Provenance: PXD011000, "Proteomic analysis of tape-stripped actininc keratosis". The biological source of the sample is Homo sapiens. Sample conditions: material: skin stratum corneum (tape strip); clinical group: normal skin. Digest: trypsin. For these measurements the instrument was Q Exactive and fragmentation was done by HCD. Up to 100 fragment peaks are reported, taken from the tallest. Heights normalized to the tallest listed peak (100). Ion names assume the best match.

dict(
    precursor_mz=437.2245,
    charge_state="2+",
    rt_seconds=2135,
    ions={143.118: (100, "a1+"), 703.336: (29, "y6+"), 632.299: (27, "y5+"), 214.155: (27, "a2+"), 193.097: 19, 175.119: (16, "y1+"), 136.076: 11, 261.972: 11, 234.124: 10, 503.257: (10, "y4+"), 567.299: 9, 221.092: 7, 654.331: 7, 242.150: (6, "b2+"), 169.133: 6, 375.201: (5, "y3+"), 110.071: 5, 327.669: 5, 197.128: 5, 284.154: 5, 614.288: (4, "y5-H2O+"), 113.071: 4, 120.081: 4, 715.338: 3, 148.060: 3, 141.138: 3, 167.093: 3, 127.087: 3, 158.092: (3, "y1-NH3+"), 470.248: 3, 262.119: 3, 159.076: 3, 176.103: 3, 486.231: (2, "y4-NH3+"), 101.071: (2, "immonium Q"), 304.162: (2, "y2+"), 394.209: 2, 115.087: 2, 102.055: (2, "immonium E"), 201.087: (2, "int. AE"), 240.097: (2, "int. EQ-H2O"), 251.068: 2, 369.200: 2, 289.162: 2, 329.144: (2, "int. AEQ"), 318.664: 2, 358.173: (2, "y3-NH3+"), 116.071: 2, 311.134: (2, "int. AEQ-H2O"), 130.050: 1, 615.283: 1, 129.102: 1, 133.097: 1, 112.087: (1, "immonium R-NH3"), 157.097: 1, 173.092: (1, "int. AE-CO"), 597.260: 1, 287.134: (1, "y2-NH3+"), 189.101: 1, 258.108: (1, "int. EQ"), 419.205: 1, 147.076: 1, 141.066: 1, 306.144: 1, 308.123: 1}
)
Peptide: [Carbamidomethyl]-LAEQAER - probable, 85%
Theoretical neutral mass: 872.4352 Da | Precursor error: -0.9 ppm | Intensity explained: 61% | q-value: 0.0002